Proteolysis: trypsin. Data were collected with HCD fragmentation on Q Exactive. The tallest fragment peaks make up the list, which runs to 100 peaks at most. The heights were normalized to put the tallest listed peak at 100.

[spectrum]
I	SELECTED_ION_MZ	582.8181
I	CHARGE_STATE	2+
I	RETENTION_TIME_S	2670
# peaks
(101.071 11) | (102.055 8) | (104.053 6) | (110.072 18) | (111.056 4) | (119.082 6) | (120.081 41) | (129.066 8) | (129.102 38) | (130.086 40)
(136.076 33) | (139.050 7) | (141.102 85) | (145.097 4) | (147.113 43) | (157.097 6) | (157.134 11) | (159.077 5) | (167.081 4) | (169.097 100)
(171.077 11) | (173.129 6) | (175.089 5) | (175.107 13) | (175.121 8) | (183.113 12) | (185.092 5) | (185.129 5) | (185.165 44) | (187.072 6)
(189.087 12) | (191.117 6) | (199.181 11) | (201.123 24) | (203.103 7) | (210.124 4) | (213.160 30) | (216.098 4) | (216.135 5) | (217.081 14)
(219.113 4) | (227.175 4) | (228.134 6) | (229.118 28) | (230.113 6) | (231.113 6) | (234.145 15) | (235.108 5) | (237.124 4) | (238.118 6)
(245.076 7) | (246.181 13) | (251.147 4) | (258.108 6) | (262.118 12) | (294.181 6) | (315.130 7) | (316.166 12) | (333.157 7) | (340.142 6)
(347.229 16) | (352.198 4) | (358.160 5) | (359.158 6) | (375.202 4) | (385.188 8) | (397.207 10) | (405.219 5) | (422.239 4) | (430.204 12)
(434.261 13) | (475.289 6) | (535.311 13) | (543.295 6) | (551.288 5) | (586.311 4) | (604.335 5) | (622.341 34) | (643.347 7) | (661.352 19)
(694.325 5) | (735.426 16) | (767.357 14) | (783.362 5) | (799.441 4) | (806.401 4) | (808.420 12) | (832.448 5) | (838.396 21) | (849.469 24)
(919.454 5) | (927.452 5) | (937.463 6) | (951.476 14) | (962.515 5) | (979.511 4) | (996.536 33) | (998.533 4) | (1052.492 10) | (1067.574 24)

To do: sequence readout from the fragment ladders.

Precursor neutral mass is 1163.622 Da (m/z 582.8181, charge state 2+).

y series | from C-terminus | start H2O + H+ (19.018):
y1 147.113: +128.095 = K
y2 246.181: +99.068 = V
y3 347.229: +101.048 = T
y4 434.261: +87.032 = S
y5 535.311: +101.050 = T
y6 622.341: +87.030 = S
y7 735.426: +113.085 = L/I
y8 849.469: +114.043 = N
y9 996.536: +147.067 = F
y10 1067.574: +71.038 = A
Interval from the last y ion to the full peptide (MH+): 97.05 = P

We read the b series from the N-terminus, starting from a proton (1.007):
b2 169.097: +168.090 = possibly A + P
b3 316.166: +147.069 = F
b5 543.295: +227.129 = possibly A + R, or L/I + N, or Q + V
b ion 919.454: +376.159 = residues not identified by this step
Gap between the last b ion and the whole peptide (MH+, less water): 227.16 = possibly K + V

The match is PAFNLSTSTVK (calculated mass 1163.619 Da). These steps cannot tell L from I.

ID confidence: secure, 99%
Peak assignments: 147.113 = y1 +K | 246.181 = y2 +V | 347.229 = y3 +T | 434.261 = y4 +S | 535.311 = y5 +T | 622.341 = y6 +S | 735.426 = y7 +L | 849.469 = y8 +N | 996.536 = y9 +F | 1067.574 = y10 +A | 169.097 = b2 +PA | 316.166 = b3 +F | 543.295 = b5 +NL | 919.454 = b9 | 129.102 = y1-H2O | 130.086 = y1-NH3 | 604.335 = y6-H2O | 832.448 = y8-NH3 | 979.511 = y9-NH3 | 141.102 = a2 | 171.077 = internal ST-H2O | 173.129 = internal LS-CO | 183.113 = internal LS-H2O | 189.087 = internal ST | 191.117 = internal AF-CO | 201.123 = internal LS | 219.113 = internal AF | 228.134 = internal NL | 262.118 = internal FN | 333.157 = internal AFN | 375.202 = internal FNL | 120.081 = imm(F)